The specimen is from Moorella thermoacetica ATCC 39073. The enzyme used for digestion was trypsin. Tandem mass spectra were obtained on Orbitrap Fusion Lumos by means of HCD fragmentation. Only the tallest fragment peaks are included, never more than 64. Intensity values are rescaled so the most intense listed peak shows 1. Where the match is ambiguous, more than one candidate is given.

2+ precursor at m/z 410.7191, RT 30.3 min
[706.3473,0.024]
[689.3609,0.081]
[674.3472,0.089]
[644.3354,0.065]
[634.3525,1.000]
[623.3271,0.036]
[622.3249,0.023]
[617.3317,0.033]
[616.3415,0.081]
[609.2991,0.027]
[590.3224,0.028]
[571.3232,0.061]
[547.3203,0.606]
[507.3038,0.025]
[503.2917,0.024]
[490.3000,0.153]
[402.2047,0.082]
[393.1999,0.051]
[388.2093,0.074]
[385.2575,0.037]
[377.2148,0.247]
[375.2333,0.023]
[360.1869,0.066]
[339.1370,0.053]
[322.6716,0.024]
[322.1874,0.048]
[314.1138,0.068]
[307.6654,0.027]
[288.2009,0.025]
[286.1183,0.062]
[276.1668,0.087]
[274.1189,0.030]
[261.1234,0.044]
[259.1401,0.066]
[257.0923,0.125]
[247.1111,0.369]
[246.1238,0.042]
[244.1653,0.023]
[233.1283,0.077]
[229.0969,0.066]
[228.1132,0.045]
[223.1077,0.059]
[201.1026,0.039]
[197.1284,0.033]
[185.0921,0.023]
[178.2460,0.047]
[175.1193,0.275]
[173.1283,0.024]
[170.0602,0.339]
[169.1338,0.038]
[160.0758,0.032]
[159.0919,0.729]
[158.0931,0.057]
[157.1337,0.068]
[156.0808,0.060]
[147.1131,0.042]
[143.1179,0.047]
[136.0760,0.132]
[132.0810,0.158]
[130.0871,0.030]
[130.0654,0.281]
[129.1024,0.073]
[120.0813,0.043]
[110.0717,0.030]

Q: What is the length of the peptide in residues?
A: It has 7 residues.

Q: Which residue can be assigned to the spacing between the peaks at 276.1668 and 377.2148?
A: The gap equals 101.0480 and corresponds to threonine (T), which has a residue mass of 101.0477.

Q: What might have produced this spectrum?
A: WSGLTTR [almost certain, 99%]

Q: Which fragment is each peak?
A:
- y_6, 634.3525
- W immonium, 159.0919
- y_5, 547.3203
- y_1, 175.1193
- y_3, 377.2148
- y_4, 490.3000
- y_2, 276.1668
- precursor-NH3^2+, 402.2047
- y_6-H2O, 616.3415
- y_2-NH3, 259.1401
- y_3-NH3, 360.1869
- y_1-NH3, 158.0931
- a_2, 246.1238
- y_6-NH3, 617.3317
- b_2, 274.1189